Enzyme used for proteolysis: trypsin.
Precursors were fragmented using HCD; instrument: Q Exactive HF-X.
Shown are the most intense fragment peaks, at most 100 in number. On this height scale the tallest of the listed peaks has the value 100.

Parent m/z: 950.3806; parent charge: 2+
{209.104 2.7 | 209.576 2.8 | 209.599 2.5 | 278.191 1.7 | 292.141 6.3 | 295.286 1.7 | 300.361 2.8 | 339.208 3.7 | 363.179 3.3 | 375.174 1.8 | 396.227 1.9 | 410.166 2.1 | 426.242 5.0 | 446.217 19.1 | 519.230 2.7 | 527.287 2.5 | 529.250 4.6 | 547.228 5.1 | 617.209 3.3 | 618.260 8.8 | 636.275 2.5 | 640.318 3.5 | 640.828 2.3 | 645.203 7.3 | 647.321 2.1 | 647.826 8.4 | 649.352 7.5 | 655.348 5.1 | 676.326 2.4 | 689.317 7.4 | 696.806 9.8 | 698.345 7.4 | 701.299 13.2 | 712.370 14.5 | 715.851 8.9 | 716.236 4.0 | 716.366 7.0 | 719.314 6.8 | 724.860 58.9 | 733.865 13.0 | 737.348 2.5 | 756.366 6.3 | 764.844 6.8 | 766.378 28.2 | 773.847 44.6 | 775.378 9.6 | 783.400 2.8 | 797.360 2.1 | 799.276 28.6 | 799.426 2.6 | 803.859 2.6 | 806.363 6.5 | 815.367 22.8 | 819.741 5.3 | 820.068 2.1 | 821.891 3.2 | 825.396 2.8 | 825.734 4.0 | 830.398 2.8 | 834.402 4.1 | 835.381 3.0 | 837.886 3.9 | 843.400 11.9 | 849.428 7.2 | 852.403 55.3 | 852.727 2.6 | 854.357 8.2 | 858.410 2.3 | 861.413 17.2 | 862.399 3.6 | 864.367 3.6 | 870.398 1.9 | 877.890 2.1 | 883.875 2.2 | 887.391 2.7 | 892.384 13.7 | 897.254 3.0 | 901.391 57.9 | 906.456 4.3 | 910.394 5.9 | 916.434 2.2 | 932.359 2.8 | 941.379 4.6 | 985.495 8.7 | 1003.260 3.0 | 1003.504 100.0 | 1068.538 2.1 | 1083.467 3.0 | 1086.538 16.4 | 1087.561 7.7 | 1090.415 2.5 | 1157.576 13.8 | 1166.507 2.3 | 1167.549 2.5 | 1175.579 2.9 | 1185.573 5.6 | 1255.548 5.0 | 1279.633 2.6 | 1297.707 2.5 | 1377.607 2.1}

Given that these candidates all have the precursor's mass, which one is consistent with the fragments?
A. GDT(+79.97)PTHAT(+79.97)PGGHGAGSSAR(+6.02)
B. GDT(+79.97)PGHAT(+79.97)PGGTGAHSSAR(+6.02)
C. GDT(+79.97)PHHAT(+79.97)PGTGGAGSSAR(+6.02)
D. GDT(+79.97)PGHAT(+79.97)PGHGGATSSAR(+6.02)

(D)
The b and y ions that match come to 4 for A, 12 for B, 4 for C and 15 for D.

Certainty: 99%
Labelled peaks: 209.104 internal HA | 292.141 internal PGH | 339.208 y3 | 363.179 internal PGHA | 410.166 b5-H3PO4 | 426.242 y4 | 527.287 y5 | 547.228 b6-H3PO4 | 617.209 a6 | 618.260 b7-H3PO4 | 645.203 b6 | 647.826 y14-H3PO4 2+ | 655.348 y7 | 676.326 y15-H3PO4 2+ | 696.806 y14 2+ | 712.370 y8 | 716.236 b7 | 724.860 y16-H3PO4 2+ | 764.844 y16-H2O 2+ | 773.847 y16 2+ | 799.276 b8-H3PO4 | 815.367 y17-H3PO4 2+ | 849.428 y9 | 864.367 y17 2+ | 897.254 b8 | 901.391 p-H3PO4 2+ | 906.456 y10 | 941.379 p-H2O 2+ | 985.495 y11-H2O | 1003.504 y11 | 1086.538 y12-H3PO4 | 1090.415 b11-H3PO4 | 1157.576 y13-H3PO4 | 1166.507 y12-H2O | 1255.548 y13